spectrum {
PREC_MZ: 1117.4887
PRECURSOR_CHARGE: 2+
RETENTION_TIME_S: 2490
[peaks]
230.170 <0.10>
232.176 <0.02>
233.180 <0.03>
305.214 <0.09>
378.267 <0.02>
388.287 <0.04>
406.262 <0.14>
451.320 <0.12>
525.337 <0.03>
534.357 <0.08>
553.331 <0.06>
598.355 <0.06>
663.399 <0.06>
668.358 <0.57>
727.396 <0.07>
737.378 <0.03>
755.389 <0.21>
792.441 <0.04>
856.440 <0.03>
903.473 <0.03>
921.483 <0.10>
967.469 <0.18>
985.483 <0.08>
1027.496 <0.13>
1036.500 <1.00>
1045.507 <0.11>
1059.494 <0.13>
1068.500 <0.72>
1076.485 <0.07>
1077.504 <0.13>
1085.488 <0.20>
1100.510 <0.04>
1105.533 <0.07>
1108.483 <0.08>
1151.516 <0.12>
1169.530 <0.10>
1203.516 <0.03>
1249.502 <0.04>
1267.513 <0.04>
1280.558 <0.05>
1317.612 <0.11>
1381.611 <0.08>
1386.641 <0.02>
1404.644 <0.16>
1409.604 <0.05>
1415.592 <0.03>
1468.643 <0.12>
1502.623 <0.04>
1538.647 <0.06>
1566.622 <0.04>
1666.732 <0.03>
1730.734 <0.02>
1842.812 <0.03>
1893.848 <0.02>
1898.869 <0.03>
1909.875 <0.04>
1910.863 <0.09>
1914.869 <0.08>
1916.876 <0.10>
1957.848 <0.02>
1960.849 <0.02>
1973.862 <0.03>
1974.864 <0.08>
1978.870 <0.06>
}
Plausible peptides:
- [+304.2071]-TFDSPDS[+79.9663]DEEEM[+15.9949]K[+304.2071], very strong
Mods: a TMTpro tag on the N-terminus, phosphorylation on S7, oxidation on M12 and a TMTpro tag on K13 | Chemical formula: C78[13C]14H143N16[15N]4O39PS | Theoretical neutral mass: 2232.9631 Da | Precursor error: -0.1 ppm | Share of listed intensity explained: 73% | Cleavages seen: 11 of 12 | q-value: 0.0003 | Protein: Uncharacterized protein C19orf44 (C19orf44, Q9H6X5) | Protein's organism: Homo sapiens | Stretches of unproven order: P5-D6
Annotation: b7-98 at 1036.500, prec-98^2+ at 1068.500, b3 at 668.358, b4 at 755.389, prec-64^2+ at 1085.488, b6 at 967.469, b1 at 406.262, y10-98 at 1468.643, b8-98 at 1151.516, y1 at 451.320, y7-98 at 1169.530, y5-64 at 921.483, cleaved tag at 305.214, prec-18^2+ at 1108.483, y9-98 at 1381.611, y2-64 at 534.357, y5 at 985.483, y3 at 727.396, y3-64 at 663.399, y2 at 598.355, b2 at 553.331, b11-98 at 1538.647, b10-98 at 1409.604, b9-98 at 1280.558, y4-64 at 792.441, y10-64 at 1502.623, y10 at 1566.622, y7 at 1267.513, b8 at 1249.502, y6 at 1100.510, y7-64 at 1203.516, y4 at 856.440, b4-18 at 737.378, a2 at 525.337, y9-64 at 1415.592, a1 at 378.267, y12-98 at 1730.734

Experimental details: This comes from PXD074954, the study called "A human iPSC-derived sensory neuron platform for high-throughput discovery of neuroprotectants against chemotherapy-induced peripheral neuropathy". Species of origin: Homo sapiens. The sample: run type: fraction series; extract: Fe-NTA phosphopeptide enrichment; fraction: 9. The enzyme used for digestion was trypsin. For these measurements the instrument was Orbitrap Ascend and fragmentation was done by HCD.